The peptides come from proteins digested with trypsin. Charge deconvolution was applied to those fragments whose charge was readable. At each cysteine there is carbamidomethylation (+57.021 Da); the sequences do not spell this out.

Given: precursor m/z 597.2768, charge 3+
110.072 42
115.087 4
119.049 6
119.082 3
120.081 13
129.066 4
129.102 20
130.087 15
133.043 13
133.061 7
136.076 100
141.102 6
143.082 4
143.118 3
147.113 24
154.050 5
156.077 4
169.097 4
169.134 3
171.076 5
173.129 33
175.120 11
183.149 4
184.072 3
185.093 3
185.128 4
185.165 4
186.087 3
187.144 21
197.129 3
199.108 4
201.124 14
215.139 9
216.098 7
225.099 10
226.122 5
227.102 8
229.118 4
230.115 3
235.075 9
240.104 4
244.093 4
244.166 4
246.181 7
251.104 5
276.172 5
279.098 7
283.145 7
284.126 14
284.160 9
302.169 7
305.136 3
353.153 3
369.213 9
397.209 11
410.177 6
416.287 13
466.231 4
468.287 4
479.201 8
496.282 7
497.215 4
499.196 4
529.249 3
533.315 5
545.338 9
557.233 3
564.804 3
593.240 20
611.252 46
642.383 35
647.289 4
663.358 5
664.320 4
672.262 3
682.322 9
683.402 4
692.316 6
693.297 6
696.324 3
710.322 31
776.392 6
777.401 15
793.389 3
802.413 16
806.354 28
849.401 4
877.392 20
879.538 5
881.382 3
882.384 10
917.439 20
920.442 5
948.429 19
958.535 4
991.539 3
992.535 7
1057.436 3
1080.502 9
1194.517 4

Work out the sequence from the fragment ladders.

The neutral mass of the precursor (m/z 597.2768, 3+) is 1788.809 Da.

Series: y; read from: C-terminus; start: water plus a proton (19.018):
y1 147.113: +128.095 = K
y2 246.181: +99.068 = V
y4 416.287: +170.106 = possibly A + V, or G + L/I (order not shown)
y6 642.383: +226.096 = possibly E + P (order not shown)
y7 802.413: +160.030 = C(+57.02)
y8 917.439: +115.026 = D
y9 1080.502: +163.063 = Y
Remainder from the last y ion to MH+: 709.31 = residues not identified by this step

b series, reading in from the N-terminus, initial value a proton (1.007):
b2 225.099: +224.092 = possibly H + S (order not shown)
b3 353.153: +128.054 = Q
b4 410.177: +57.024 = G
b5 497.215: +87.038 = S
b6 611.252: +114.037 = N
b7 710.322: +99.070 = V

Together the steps give (224.092 Da)QGSNVYDC(226.096 Da)(170.106 Da)VK, with each open stretch written as its mass.

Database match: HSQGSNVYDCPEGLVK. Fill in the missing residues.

224.092 Da is HS, whose residues add up to 224.091.
226.096 Da is PE, whose residues add up to 226.095.
170.106 Da is GL, whose residues add up to 170.106.
Total: 1788.810 Da calculated, 1788.809 Da from the precursor.

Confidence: confident, 99%
Peak labels: 147.11 = y1 +K, 246.18 = y2 +V, 416.29 = y4 +GL, 642.38 = y6 +PE, 802.41 = y7 +C, 917.44 = y8 +D, 1080.50 = y9 +Y, 225.10 = b2 +HS, 353.15 = b3 +Q, 410.18 = b4 +G, 497.22 = b5 +S, 611.25 = b6 +N, 710.32 = b7 +V, 129.10 = y1-H2O, 130.09 = y1-NH3, 479.20 = b5-H2O, 240.10 = b5-H2O++, 593.24 = b6-H2O, 692.32 = b7-H2O, 693.30 = b7-NH3, 682.32 = a7, 186.09 = internal-QG, 199.11 = internal-PE-CO, 216.10 = internal-SQ, 227.10 = internal-PE, 251.10 = internal-YD-CO, 279.10 = internal-YD, 284.13 = internal-PEG, 397.21 = internal-PEGL, 110.07 = imm. H, 133.04 = imm. C(cam), 136.08 = imm. Y